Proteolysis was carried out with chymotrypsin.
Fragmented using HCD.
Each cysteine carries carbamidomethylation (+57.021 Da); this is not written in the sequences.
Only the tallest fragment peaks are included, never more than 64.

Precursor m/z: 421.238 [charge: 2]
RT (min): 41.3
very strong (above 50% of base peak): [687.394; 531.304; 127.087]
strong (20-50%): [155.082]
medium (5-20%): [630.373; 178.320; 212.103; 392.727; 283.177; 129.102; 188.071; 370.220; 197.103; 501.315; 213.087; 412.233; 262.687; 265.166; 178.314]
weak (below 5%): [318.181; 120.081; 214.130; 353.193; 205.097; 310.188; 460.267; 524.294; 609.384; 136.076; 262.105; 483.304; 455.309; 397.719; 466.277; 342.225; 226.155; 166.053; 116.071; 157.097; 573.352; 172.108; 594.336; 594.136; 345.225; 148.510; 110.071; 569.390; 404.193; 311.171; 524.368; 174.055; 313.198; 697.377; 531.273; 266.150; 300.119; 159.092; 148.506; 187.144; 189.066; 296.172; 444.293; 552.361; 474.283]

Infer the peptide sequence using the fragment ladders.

A precursor at m/z 421.238 with charge 2+ means a neutral mass of 840.461 Da.

For the y series, read from the C-terminus and start from water plus a proton (19.018):
y1 205.097: +186.079 = W
y2 318.181: +113.084 = L/I
y3 474.283: +156.102 = R
y4 531.304: +57.021 = G
y5 630.373: +99.069 = V
y6 687.394: +57.021 = G
Gap from the last y ion to MH+: 154.07 = possibly G + P (order not shown)

b ladder, read from the N-terminal end, beginning with a proton (1.007):
b2 155.082: +154.075 = possibly G + P (order not shown)
b3 212.103: +57.021 = G
b4 311.171: +99.068 = V
b6 524.294: +213.123 = possibly G + R, or N + V (order not shown)
Subtract the last b ion from the whole peptide (MH+, less water): 299.16 = possibly L/I + W (order not shown)

Sequence with mass gaps: (154.075 Da)GVGRLW. L stands for leucine or isoleucine, which have the same mass.

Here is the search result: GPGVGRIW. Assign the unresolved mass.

154.075 = GP (calculated 154.074)
Peptide mass: 840.461 Da (calculated).

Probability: 0.99
Matched peaks: 127.087 = a2 | 129.102 = int(GV-CO) | 155.082 = b2 | 157.097 = int(GV) | 159.092 = imm(W) | 205.097 = y1 | 212.103 = b3 | 214.130 = int(GR) | 283.177 = a4 | 310.188 = b7-H2O++ | 311.171 = b4 | 313.198 = int(VGR) | 318.181 = y2 | 370.220 = int(GVGR) | 392.727 = y7++ | 412.233 = prec-H2O++ | 474.283 = y3 | 524.294 = b6 | 531.304 = y4 | 630.373 = y5 | 687.394 = y6